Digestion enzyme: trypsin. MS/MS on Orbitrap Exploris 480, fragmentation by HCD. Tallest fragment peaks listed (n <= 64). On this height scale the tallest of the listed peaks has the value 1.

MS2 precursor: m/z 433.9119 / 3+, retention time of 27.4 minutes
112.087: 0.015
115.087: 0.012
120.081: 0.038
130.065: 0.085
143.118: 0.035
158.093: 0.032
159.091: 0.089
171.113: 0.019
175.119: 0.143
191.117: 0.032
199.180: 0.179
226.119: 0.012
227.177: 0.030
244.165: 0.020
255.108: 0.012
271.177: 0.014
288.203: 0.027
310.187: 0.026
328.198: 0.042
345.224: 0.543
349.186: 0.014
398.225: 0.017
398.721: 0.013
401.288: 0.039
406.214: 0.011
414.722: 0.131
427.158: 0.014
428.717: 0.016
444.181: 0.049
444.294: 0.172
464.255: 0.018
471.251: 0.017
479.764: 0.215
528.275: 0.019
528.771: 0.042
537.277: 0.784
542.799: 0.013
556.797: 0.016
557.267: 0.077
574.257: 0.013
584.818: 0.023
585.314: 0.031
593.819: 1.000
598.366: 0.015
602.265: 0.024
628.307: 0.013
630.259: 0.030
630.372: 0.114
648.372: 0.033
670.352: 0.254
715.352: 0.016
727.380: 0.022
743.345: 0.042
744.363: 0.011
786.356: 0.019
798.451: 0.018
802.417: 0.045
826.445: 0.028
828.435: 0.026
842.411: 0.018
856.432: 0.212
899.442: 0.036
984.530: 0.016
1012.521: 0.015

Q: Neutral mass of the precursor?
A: Neutral mass = 3 × (m/z − 1.00728) = 1298.714 Da.

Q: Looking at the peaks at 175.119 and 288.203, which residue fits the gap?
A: That is a gap of 113.084, so it matches leucine or isoleucine (L/I) (residue mass 113.084).

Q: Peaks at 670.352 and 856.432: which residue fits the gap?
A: Measured gap 186.080 versus residue mass 186.079: a match to tryptophan (W).

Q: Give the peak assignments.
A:
* 175.119 = y1
* 288.203 = y2
* 345.224 = y3
* 444.294 = y4
* 630.372 = y5
* 802.417 = y7
* 479.764 = y8^2
* 537.277 = y9^2
* 593.819 = y10^2
* 227.177 = b2
* 670.352 = b6
* 856.432 = b7
* 428.717 = b7^2
* 1012.521 = b9
* 158.093 = y1-NH3
* 271.177 = y2-NH3
* 328.198 = y3-NH3
* 471.251 = y8-NH3^2
* 528.275 = y9-H2O^2
* 584.818 = y10-H2O^2
* 199.180 = a2
* 828.435 = a7
* 984.530 = a9
* 143.118 = internal GI-CO
* 171.113 = internal GI
* 444.181 = internal DRGD
* 112.087 = Imm-R-NH3
* 159.091 = Imm-W
* 585.314 = y10-H2O^2 isotope

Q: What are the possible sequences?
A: LLDRGDWVGIR
How sure: 99%
Next best: none close

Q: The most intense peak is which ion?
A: The m/z 593.819 peak is y10^2, meaning the last 10 residues (LDRGDWVGIR), charge 2+.

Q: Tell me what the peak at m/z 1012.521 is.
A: You are looking at b9 at m/z 1012.521, which corresponds to the first 9 residues (LLDRGDWVG), charge 1+.

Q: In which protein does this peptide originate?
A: Lysine--tRNA ligase (lysS, B2UQ97), residues 104 to 114.